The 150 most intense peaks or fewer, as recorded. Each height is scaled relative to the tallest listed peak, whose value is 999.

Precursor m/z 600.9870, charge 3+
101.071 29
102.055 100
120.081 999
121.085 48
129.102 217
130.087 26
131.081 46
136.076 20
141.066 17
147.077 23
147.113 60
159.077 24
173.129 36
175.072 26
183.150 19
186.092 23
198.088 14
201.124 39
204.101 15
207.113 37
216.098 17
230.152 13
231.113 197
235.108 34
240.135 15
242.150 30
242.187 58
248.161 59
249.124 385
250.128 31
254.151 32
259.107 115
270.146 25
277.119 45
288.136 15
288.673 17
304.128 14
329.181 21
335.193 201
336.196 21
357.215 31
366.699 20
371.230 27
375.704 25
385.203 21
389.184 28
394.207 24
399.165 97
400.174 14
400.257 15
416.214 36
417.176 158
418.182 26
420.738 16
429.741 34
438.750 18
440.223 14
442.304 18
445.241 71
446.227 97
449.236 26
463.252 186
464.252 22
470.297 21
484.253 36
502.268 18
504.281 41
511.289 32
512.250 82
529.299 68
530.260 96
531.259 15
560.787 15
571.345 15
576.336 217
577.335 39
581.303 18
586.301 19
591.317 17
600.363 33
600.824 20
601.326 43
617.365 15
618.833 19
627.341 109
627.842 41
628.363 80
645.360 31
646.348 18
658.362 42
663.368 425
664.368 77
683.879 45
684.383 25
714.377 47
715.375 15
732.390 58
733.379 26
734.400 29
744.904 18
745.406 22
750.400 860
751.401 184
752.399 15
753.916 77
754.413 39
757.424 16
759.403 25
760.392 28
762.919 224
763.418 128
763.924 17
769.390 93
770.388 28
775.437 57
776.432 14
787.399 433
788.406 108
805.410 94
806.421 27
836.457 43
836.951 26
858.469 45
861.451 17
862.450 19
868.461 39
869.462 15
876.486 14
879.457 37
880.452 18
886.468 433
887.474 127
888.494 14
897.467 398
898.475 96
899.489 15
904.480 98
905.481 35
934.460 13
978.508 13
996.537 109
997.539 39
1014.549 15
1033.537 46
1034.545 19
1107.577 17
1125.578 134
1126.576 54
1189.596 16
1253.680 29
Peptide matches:
- EFGTLKEVFSSLQSTK [99%]
Modifications: none; Molecular formula: C81H129N19O27; Precursor error: +4.8 ppm; Bond coverage: 15 of 15; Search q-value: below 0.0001; Protein's organism: Cellulophaga lytica; Residues whose order the peaks leave open: none
Peak assignments: 147.11 -> y_1; 248.16 -> y_2; 335.19 -> y_3; 463.25 -> y_4; 576.34 -> y_5; 288.67 -> y_5^2+; 663.37 -> y_6; 750.40 -> y_7; 375.70 -> y_7^2+; 897.47 -> y_8; 449.24 -> y_8^2+; 996.54 -> y_9; 1125.58 -> y_10; 1253.68 -> y_11; 627.34 -> y_11^2+; 683.88 -> y_12^2+; 734.40 -> y_13^2+; 762.92 -> y_14^2+; 836.46 -> y_15^2+; 277.12 -> b_2; 805.41 -> b_7; 904.48 -> b_8; 129.10 -> y_1-18; 130.09 -> y_1-17; 230.15 -> y_2-18; 445.24 -> y_4-18; 446.23 -> y_4-17; 645.36 -> y_6-18; 646.35 -> y_6-17; 732.39 -> y_7-18; 733.38 -> y_7-17; 366.70 -> y_7-18^2+; 879.46 -> y_8-18; 1107.58 -> y_10-18; 618.83 -> y_11-17^2+; 753.92 -> y_14-18^2+; 259.11 -> b_2-18; 417.18 -> b_4-18; 530.26 -> b_5-18; 658.36 -> b_6-18; 787.40 -> b_7-18; 394.21 -> b_7-18^2+; 886.47 -> b_8-18; 1033.54 -> b_9-18; 560.79 -> b_10-18^2+; 102.06 -> a_1; 249.12 -> a_2; 876.49 -> a_8; 131.08 -> int(GT-28); 141.07 -> int(GT-18); 147.08 -> int(SS-28); 159.08 -> int(GT); 173.13 -> int(SL-28); 175.07 -> int(SS); 198.09 -> int(QS-18); 201.12 -> int(SL); 207.11 -> int(FS-28); 216.10 -> int(QS); 235.11 -> int(FS); 242.15 -> int(LQ); 242.19 -> int(LK); 357.22 -> int(KEV); 371.23 -> int(LKE); 400.26 -> int(GTLK); 470.30 -> int(LKEV); 504.28 -> int(KEVF); 101.07 -> Imm-Q; 120.08 -> Imm-F; 121.09 -> Imm-F 13C; 250.13 -> a_2 13C; 336.20 -> y_3 13C; 418.18 -> b_4-18 13C; 464.25 -> y_4 13C; 531.26 -> b_5-18 13C; 577.34 -> y_5 13C; 627.84 -> y_11^2+ 13C; 664.37 -> y_6 13C; 684.38 -> y_12^2+ 13C; 751.40 -> y_7 13C; 752.40 -> y_7 13C2; 754.41 -> y_14-18^2+ 13C; 763.42 -> y_14^2+ 13C; 763.92 -> y_14^2+ 13C2; 788.41 -> b_7-18 13C; 806.42 -> b_7 13C; 836.95 -> y_15^2+ 13C; 887.47 -> b_8-18 13C; 898.48 -> y_8 13C; 905.48 -> b_8 13C; 997.54 -> y_9 13C; 1034.55 -> b_9-18 13C; 1126.58 -> y_10 13C
Probable second peptide in the scan: IASGSLGQGMSVAIGAALAK, charge 3, m/z 601.33; its peaks: 329.18 -> b_4; 416.21 -> b_5; 529.30 -> b_6; 714.38 -> b_8

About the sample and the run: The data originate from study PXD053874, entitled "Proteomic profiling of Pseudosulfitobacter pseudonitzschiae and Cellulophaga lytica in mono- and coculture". Organisms in this study: Cellulophaga lytica and Pseudosulfitobacter pseudonitzschiae. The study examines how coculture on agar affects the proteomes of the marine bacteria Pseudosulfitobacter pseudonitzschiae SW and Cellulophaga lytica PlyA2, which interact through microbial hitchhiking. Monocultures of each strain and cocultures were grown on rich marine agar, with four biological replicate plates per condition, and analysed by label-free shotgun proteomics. The sample: material: cells from agar colonies; medium: RMAR agar (1.2% agar). The enzyme used for digestion was trypsin. The measurements used Orbitrap Exploris 480 as the mass spectrometer and HCD for fragmentation.